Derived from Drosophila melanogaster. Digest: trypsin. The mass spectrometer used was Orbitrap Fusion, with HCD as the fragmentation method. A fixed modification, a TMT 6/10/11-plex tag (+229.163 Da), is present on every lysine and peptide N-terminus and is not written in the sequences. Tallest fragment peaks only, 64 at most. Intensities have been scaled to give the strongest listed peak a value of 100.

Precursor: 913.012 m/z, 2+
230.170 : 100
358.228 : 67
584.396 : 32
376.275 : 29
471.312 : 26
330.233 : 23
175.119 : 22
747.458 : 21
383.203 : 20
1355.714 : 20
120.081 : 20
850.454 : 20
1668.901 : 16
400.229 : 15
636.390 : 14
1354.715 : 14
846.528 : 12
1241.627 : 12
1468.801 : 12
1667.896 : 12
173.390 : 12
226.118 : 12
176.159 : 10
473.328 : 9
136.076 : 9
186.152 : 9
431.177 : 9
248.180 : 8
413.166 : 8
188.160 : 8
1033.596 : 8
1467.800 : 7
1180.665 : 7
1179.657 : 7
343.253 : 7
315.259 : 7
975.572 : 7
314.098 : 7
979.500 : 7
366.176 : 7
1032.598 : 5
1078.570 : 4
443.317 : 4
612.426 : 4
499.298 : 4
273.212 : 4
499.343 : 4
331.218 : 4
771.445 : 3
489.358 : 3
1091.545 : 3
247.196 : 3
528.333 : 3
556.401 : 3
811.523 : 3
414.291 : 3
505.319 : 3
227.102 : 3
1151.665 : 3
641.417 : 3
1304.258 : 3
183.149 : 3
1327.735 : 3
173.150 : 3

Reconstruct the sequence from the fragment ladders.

The 2+ precursor at m/z 913.012 corresponds to a neutral mass of 1824.009 Da.

y series, read from the C-terminus, beginning at water plus a proton (19.018):
y1 175.119: +156.101 = R
y3 400.229: +225.110 = a gap that may be P + Q (this step gives no order)
y4 499.298: +99.069 = V
y? 850.454: +351.156 = a gap (residues unknown)
y? 979.500: +129.046 = E
y? 1078.570: +99.070 = V
y? 1241.627: +163.057 = Y
y? 1354.715: +113.088 = L/I
y? 1467.800: +113.085 = L/I
Going from the last y ion to the whole peptide (MH+): 357.22 = Q with the terminal +229.16

b ladder (N-terminus first), start = proton (1.007):
b1 358.228: +357.221 = Q with the terminal +229.16
b2 471.312: +113.084 = L/I
b3 584.396: +113.084 = L/I
b4 747.458: +163.062 = Y
b5 846.528: +99.070 = V
b6 975.572: +129.044 = E
b7 1032.598: +57.026 = G
b8 1179.657: +147.059 = F

Between the cleavages of b 1179.657 and y 499.298, by the precursor mass: 147.07 = F

Result: QLLYVEGFFV[225.110 Da]R, incomplete where a mass is shown. Any L could be I.

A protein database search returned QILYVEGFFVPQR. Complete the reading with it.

- PQ: calculated 225.111, observed 225.110
Its calculated mass is 1824.014 Da, and the precursor gives 1824.009.

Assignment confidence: high
Fragment matches:
| m/z | ion |
|---|---|
| 120.081 | imm(F) |
| 136.076 | imm(Y) |
| 175.119 | y1 |
| 226.118 | internal PQ |
| 230.170 | cleaved tag |
| 330.233 | a1 |
| 358.228 | b1 |
| 383.203 | y3-NH3 |
| 400.229 | y3 |
| 443.317 | a2 |
| 471.312 | b2 |
| 499.298 | y4 |
| 556.401 | a3 |
| 584.396 | b3 |
| 747.458 | b4 |
| 846.528 | b5 |
| 850.454 | y7 |
| 975.572 | b6 |
| 979.500 | y8 |
| 1032.598 | b7 |
| 1078.570 | y9 |
| 1151.665 | a8 |
| 1179.657 | b8 |
| 1180.665 | b8 isotope |
| 1241.627 | y10 |
| 1354.715 | y11 |
| 1355.714 | y11 isotope |
| 1467.800 | y12 |
| 1468.801 | y12 isotope |